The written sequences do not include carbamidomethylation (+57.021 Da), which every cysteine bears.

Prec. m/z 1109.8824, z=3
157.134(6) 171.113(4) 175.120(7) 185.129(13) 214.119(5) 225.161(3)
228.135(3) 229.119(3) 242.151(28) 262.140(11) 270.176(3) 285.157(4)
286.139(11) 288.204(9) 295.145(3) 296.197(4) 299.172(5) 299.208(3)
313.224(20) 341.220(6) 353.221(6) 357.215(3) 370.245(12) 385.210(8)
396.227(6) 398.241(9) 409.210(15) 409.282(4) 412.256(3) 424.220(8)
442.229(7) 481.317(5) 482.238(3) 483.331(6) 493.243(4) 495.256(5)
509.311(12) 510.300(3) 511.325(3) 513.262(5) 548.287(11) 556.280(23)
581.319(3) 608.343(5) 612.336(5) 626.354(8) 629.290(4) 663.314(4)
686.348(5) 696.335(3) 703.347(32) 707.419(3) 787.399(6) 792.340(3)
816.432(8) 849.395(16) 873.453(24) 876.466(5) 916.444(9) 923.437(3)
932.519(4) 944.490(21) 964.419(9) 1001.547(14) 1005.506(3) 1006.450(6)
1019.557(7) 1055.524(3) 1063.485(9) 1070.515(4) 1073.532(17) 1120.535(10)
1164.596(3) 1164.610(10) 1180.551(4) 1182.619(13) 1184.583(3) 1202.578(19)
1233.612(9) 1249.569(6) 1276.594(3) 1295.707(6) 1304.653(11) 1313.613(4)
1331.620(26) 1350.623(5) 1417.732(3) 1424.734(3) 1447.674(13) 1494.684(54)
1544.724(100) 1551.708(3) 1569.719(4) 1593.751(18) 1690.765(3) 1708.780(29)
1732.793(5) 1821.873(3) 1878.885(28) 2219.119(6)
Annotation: 1304.653 y12 | 1120.535 y10 | 288.204 y2 | 1233.612 y11 | 175.120 y1 | 876.466 y8 | 1569.719 b14 | 1180.551 b11 | 1005.506 y9 | 1417.732 y13 | 1551.708 b14-H2O
Possible sequences:
1) TDELDATHTPVFNQVELLAIDEGLTMADLR (prob. 90%)
Share of listed intensity explained: 7%
Bonds covered: 10 of 29
Protein: Phenylalanine--tRNA ligase alpha subunit (pheS, A0ABY3ZAG5)
Observed mass: 3326.625 Da
Stretches of unproven order: T1-V11, F12-Q14, V15-L17, G23-D28

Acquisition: The specimen is from Streptomyces rimosus subsp. rimosus. Sample details: material: cells. The digesting enzyme was trypsin. Instrument | Q Exactive HF. Fragment m/z values are singly charged equivalents where a charge could be assigned, and as recorded otherwise.